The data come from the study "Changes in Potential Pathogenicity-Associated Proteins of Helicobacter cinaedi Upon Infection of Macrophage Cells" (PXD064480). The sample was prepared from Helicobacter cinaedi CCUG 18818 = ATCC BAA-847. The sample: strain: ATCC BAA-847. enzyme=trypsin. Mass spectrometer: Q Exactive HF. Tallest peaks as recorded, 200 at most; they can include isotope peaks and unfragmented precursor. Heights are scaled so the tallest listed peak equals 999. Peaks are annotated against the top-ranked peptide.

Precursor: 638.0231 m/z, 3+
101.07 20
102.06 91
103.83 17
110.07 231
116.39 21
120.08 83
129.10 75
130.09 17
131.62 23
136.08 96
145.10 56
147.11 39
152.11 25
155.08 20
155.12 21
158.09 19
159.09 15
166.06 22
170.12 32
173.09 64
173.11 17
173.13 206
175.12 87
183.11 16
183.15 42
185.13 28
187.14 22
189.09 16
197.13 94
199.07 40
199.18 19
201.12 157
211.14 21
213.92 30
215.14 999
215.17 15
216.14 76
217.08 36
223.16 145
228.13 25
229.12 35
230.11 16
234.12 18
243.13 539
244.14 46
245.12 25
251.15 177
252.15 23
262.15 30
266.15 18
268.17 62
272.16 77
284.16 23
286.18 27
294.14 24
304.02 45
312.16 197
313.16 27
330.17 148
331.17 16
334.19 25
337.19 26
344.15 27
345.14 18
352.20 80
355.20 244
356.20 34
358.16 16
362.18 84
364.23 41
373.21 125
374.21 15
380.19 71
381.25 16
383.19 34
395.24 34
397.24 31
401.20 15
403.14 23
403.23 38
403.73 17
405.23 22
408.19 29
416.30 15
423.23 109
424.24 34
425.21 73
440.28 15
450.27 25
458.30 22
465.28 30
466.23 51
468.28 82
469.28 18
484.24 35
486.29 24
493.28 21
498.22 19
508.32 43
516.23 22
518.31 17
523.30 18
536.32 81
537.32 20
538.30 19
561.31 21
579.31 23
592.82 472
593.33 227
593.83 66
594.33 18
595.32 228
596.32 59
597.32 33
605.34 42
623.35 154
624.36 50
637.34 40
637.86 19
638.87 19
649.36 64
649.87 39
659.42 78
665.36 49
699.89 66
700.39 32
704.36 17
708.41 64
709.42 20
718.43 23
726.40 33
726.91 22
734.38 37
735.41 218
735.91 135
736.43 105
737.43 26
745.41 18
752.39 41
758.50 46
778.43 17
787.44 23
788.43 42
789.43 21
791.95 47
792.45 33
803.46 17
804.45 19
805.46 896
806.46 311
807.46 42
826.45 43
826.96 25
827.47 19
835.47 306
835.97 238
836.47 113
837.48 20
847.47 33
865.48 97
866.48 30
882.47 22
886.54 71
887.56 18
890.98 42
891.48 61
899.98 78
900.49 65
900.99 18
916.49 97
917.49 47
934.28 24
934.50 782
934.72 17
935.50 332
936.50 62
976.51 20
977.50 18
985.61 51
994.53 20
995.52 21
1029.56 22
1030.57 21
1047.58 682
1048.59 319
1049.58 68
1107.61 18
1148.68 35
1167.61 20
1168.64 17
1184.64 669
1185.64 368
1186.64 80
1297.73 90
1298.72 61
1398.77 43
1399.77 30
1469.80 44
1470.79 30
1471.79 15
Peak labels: y1 +R = 175.12 | y2 +S = 262.15 | y3 +Y = 425.21 | y4 +L = 538.30 | y5 +G = 595.32 | y6 +I = 708.41 | y7 +P = 805.46 | y7²⁺ = 403.23 | y8 +E = 934.50 | y9 +I = 1047.58 | y10 +H = 1184.64 | y10²⁺ = 592.82 | y11 +I = 1297.73 | y11²⁺ = 649.36 | y12 +T = 1398.77 | y12²⁺ = 699.89 | y13 +A = 1469.80 | y13²⁺ = 735.41 | y14²⁺ +I = 791.95 | y15²⁺ +S = 835.47 | y16²⁺ +E = 899.98 | b2 +LE = 243.13 | b3 +S = 330.17 | b8 = 865.48 | b10 +IE = 1107.61 | y1-NH3 = 158.09 | y2-NH3 = 245.12 | y3-NH3 = 408.19 | y7-H2O = 787.44 | y7-NH3 = 788.43 | y8-H2O = 916.49 | y10-NH3 = 1167.61 | y13-H2O²⁺ = 726.40 | y15-H2O²⁺ = 826.45 | y16-H2O²⁺ = 890.98 | y16-NH3²⁺ = 891.48 | b3-H2O = 312.16 | b8-H2O = 847.47 | a2 = 215.14 | a8 = 837.48 | internal SI-CO = 173.13 | internal SI-H2O = 183.11 | internal PI-CO = 183.15 | internal IA = 185.13 | internal ES-CO = 189.09 | internal ES-H2O = 199.07 | internal SI = 201.12 | internal PI = 211.14 | internal ES = 217.08 | internal IH-CO = 223.16 | internal IH = 251.15 | internal PIG = 268.17 | internal SIA = 272.16 | internal IAT = 286.18 | internal TIH-H2O = 334.19 | internal TIH = 352.20 | internal HIE-H2O = 362.18 | internal IHI = 364.23 | internal SIAT = 373.21 | internal HIE = 380.19 | internal PIGL = 381.25 | internal ESIA = 401.20 | internal ATIH = 423.23 | internal TIHI = 465.28 | internal IHIE = 493.28 | Imm-E = 102.06 | Imm-H = 110.07 | Imm-Y = 136.08 | a2 M+1 = 216.14 | b2 M+1 = 244.14 | internal IH M+1 = 252.15 | b3-H2O M+1 = 313.16 | b3 M+1 = 331.17 | internal SIAT M+1 = 374.21 | y7²⁺ M+1 = 403.73 | internal ATIH M+1 = 424.24 | y10²⁺ M+1 = 593.33 | y10²⁺ M+2 = 593.83 | y10²⁺ M+3 = 594.33 | y5 M+1 = 596.32 | y5 M+2 = 597.32 | y11²⁺ M+1 = 649.87 | y12²⁺ M+1 = 700.39 | y6 M+1 = 709.42 | y13-H2O²⁺ M+1 = 726.91 | y13²⁺ M+1 = 735.91 | y7-NH3 M+1 = 789.43 | y7 M+1 = 806.46 | y7 M+2 = 807.46 | y15-H2O²⁺ M+1 = 826.96 | y15-H2O²⁺ M+2 = 827.47 | y15²⁺ M+1 = 835.97 | y15²⁺ M+2 = 836.47 | b8 M+1 = 866.48 | y16²⁺ M+1 = 900.49 | y16²⁺ M+2 = 900.99 | y8-H2O M+1 = 917.49 | y8 M+1 = 935.50 | y8 M+2 = 936.50 | y9 M+1 = 1048.59 | y9 M+2 = 1049.58 | y10 M+1 = 1185.64 | y10 M+2 = 1186.64 | y11 M+1 = 1298.72 | y12 M+1 = 1399.77 | y13 M+1 = 1470.79 | y13 M+2 = 1471.79
Candidates, best first: {"LESIATIHIEPIGLYSR": 0.99}
Chemical formula: C87H142N22O26
Monoisotopic mass: 1911.0466 Da
Explained intensity: 80%
Backbone bonds with an ion: 16 of 16
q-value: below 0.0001
Source protein: Lipoprotein (yaeC, A0AAI8QHT6)
Observed mass: 1911.047 Da
Looks chimeric with: TADDLIEATQDTGAYVQVSGVLKR, 4+, precursor 638.33. Ions: b2 = 173.09 | b4 = 403.14 | y3 = 416.30 | b5 = 516.23 | y6 = 659.42 | y8 = 886.54 | y9 = 985.61 | y10 = 1148.68